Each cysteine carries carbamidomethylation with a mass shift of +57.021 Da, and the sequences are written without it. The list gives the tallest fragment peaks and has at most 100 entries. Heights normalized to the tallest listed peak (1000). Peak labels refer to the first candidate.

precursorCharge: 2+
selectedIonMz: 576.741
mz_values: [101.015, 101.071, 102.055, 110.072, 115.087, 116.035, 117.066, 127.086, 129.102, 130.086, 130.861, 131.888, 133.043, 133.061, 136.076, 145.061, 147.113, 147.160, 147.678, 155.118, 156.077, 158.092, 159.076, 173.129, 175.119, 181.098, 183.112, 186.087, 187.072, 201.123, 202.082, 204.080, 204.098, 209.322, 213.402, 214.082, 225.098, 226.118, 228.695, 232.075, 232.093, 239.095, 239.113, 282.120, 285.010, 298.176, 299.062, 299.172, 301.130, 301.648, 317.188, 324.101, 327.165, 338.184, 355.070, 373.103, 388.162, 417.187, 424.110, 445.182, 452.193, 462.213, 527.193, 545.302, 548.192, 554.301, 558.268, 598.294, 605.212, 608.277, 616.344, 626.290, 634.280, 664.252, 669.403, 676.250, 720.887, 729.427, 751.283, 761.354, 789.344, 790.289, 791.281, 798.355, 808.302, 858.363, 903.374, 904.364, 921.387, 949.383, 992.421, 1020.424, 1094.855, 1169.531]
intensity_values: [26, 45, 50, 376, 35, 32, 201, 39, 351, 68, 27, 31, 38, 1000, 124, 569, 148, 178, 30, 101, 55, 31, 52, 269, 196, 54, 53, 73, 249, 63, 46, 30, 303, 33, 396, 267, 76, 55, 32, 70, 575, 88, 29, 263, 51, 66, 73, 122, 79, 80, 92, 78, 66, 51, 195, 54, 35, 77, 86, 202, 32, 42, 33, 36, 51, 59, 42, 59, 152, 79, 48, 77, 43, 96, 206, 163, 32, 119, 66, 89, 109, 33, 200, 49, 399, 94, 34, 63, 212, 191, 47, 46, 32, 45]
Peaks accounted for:
m/z 110.072: Imm-H
m/z 116.035: y1-NH3
m/z 117.066: a2
m/z 133.043: Imm-C(cam)
m/z 133.061: y1
m/z 136.076: Imm-Y
m/z 145.061: b2
m/z 173.129: SL-CO internal
m/z 183.112: SL-H2O internal
m/z 186.087: y2-H2O
m/z 187.072: y2-NH3
m/z 201.123: SL internal
m/z 204.080: CA-CO internal
m/z 204.098: y2
m/z 214.082: b3-H2O
m/z 225.098: SH internal
m/z 232.075: CA internal
m/z 232.093: b3
m/z 282.120: GSH internal
m/z 301.130: HY internal
m/z 324.101: YC internal
m/z 327.165: b4-H2O
m/z 388.162: SHY internal
m/z 445.182: GSHY internal
m/z 452.193: y8-H2O++
m/z 527.193: y4
m/z 548.192: SHYC internal
m/z 598.294: a7
m/z 608.277: b7-H2O
m/z 626.290: b7
m/z 664.252: y5
m/z 751.283: y6
m/z 790.289: y7-H2O
m/z 791.281: y7-NH3
m/z 808.302: y7
m/z 903.374: y8-H2O
m/z 904.364: y8-NH3
m/z 921.387: y8
m/z 949.383: b9
m/z 992.421: a10
m/z 1020.424: b10
Sequence: SGSLGSHYCAN - confident
Modified residues: only the fixed ones | Chemical formula: C46H69N15O18S | Explained intensity: 60% | Cleavage: one end was not made by the enzyme

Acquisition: organism=Xenopus laevis. Sample conditions: material: calvaria bone (frontoparietal); time: stage NF60 (metamorphic tadpole). Digest: trypsin. Measurements were performed with Q Exactive HF-X as the instrument. Peaks come from MaxQuant's processed lists, in which most multiply charged fragments are given as 1+.